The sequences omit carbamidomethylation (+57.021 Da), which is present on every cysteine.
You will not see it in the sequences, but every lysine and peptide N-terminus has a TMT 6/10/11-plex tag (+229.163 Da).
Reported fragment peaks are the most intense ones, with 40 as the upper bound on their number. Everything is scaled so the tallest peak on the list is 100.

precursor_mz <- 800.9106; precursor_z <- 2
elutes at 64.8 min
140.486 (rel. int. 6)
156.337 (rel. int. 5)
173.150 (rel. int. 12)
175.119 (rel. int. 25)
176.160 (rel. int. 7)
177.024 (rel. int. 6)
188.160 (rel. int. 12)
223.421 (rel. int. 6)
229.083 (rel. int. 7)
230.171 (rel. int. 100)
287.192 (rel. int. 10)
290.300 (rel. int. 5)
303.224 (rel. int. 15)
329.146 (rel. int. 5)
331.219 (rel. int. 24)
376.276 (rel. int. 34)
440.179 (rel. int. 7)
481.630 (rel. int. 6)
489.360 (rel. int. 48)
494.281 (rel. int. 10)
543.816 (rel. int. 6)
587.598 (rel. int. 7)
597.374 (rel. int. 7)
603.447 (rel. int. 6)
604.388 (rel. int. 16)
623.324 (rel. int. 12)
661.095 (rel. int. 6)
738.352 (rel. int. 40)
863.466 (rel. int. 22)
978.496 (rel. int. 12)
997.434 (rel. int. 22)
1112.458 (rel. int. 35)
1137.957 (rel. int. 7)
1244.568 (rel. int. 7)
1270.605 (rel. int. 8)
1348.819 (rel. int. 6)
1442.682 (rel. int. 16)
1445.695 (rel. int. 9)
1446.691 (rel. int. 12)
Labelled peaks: whole tag (230.171), a1 (303.224), b1 (331.219), y1 (376.276), y2 (489.360), b2 (494.281), y3 (604.388), b3 (623.324), b4 (738.352), y6 (863.466), y7 (978.496), b7 (997.434), b8 (1112.458), y9 (1270.605)
Best match: TYEDGSDDLK [99%]
PTMs: only the fixed ones; Molecular formula: C63[13C]8H111N13[15N]2O26; Protein: Drebrin (Dbn1, Q9QXS6); Protein positions: 33-42; Species: Mus musculus; Precursor neutral mass: 1599.807 Da; Order taken from the database: G5-D7

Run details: Sample from Mus musculus. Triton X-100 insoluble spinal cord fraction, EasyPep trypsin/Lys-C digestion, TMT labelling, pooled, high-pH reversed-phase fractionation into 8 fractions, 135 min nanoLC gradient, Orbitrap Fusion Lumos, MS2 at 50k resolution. Experimental condition: material: spinal cord, Triton X-100 insoluble fraction; extract: 0.5% Triton X-100 insoluble fraction. Enzyme: trypsin. Measured on Orbitrap Fusion Lumos.